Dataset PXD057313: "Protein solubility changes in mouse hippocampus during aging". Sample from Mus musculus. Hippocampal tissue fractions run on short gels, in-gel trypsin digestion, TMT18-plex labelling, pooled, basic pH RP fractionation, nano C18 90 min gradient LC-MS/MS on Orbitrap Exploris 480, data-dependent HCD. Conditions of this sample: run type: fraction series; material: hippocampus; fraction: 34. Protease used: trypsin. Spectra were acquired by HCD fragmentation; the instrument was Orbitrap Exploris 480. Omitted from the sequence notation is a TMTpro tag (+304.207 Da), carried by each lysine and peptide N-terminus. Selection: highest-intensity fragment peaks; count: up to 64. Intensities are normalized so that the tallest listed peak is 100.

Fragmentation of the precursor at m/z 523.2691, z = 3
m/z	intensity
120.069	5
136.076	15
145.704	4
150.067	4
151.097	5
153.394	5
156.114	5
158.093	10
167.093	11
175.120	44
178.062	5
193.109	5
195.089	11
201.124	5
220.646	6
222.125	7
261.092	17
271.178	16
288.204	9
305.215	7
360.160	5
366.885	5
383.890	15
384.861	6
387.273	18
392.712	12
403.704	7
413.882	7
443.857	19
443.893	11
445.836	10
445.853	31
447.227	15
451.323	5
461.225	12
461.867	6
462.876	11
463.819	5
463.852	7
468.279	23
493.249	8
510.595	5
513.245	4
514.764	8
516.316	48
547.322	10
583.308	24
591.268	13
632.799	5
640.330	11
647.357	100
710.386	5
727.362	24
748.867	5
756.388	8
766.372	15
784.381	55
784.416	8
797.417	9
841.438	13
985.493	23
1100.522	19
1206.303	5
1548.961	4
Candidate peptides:
* YDGSGHMEVLR (confident, 99%)
Calculated mass: 1566.7785 Da | Precursor error: +4.4 ppm | Protein: Prolow-density lipoprotein receptor-related protein 1 (Lrp1, Q91ZX7) | Location: 1464-1474
Fragment ions:
* 136.076 = immonium Y
* 158.093 = y1-NH3
* 167.093 = internal GH-CO
* 175.120 = y1
* 195.089 = internal GH
* 261.092 = internal ME
* 271.178 = y2-NH3
* 288.204 = y2
* 305.215 = intact tag
* 360.160 = internal MEV
* 387.273 = y3
* 392.712 = y6^2
* 461.225 = b6^2
* 468.279 = b1
* 493.249 = y9^2
* 516.316 = y4
* 583.308 = b2
* 591.268 = b8^2
* 640.330 = b3
* 647.357 = y5
* 727.362 = b4
* 756.388 = a5
* 766.372 = b5-H2O
* 784.381 = b5
* 784.416 = y6
* 841.438 = y7
* 985.493 = y9
* 1100.522 = y10